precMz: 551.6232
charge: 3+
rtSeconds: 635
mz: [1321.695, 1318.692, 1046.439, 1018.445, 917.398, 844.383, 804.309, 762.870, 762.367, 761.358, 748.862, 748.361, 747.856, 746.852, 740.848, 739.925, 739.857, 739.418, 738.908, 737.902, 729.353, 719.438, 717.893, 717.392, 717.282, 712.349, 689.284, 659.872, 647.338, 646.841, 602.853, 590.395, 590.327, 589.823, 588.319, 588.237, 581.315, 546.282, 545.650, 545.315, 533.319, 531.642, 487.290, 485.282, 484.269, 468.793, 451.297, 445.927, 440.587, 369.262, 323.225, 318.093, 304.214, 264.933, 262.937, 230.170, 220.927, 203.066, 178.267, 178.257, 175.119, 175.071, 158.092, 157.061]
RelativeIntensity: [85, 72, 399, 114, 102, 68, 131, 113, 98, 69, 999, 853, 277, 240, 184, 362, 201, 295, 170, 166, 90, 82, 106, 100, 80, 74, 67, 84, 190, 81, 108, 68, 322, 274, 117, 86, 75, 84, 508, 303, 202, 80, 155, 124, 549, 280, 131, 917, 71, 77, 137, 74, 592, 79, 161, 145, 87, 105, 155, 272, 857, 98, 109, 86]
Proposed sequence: SDDNRESLEK(+304.21)R [very strong]
Calculated monoisotopic mass: 1651.8450 Da
Share of listed intensity explained: 40%
Backbone bonds with an ion: 8 of 10
Taxon: Mus musculus
Order not shown by the fragments: S1-D2, N4-R5
Peak identities: 158.092 is y1-17 | 175.071 is a2 | 175.119 is y1 | 203.066 is b2 | 304.214 is y2^2 | 318.093 is b3 | 445.927 is y8^3 | 468.793 is y5^2 | 484.269 is y9^3 | 533.319 is y6^2 | 588.237 is b5 | 590.395 is y2-17 | 602.853 is y7-17^2 | 659.872 is y8-17^2 | 689.284 is a6 | 717.282 is b6 | 717.392 is y9-17^2 | 717.893 is y9-17^2 iso1 | 719.438 is y3-17 | 804.309 is b7 | 917.398 is b8 | 1018.445 is a9 | 1046.439 is b9

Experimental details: Source organism: Mus musculus. Recorded for this sample: material: heart. Proteins were subjected to digestion with trypsin. Spectra were recorded on Orbitrap Fusion Lumos using HCD fragmentation.